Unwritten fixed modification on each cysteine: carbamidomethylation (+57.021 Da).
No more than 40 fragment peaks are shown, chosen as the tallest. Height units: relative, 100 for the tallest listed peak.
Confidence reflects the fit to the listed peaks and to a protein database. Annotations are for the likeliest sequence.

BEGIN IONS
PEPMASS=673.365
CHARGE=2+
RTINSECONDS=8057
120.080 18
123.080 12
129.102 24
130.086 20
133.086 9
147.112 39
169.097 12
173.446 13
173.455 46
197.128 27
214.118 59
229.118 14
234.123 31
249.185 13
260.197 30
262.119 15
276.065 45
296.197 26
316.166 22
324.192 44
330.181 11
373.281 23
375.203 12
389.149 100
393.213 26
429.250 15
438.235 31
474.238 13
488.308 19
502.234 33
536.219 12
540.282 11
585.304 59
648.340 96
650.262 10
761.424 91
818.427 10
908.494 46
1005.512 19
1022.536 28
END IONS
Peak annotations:
147.112 y1 +K
260.197 y2 +L
373.281 y3 +L
488.308 y4 +D
648.340 y5 +C
761.424 y6 +L
908.494 y7 +F
1022.536 y8 +N
324.192 b3 +[Gln->pyro-Glu]-QLV
438.235 b4 +N
585.304 b5 +F
129.102 y1-H2O
130.086 y1-NH3
1005.512 y8-NH3
197.128 a2
296.197 a3
214.118 internal-VN
229.118 internal-DL
234.123 internal-NF-CO
262.119 internal-NF
276.065 internal-CD
375.203 internal-NFL
389.149 internal-LCD
502.234 internal-LCDL
536.219 internal-FLCD
120.080 immonium F
Top hit: [Gln->pyro-Glu]-QLVNFLCDLLK
Conf.: near certain, 99%
Formula: C62H100N14O17S
Calculated mass: 1344.7112 Da
Intensity explained: 81%
Cleavages seen: 8 of 10
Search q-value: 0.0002
Protein match: Glycoprotein (HMPREF0397_0485, D5RBA0)
Species: Fusobacterium nucleatum
Measured neutral mass: 1344.715 Da
Order taken from the database: Q1-V3

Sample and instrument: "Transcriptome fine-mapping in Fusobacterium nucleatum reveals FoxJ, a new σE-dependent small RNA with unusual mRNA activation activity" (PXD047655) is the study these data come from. Origin (species): Fusobacterium nucleatum subsp. nucleatum ATCC 23726. Digest: trypsin. Spectra were acquired by HCD fragmentation; the instrument was Orbitrap Fusion.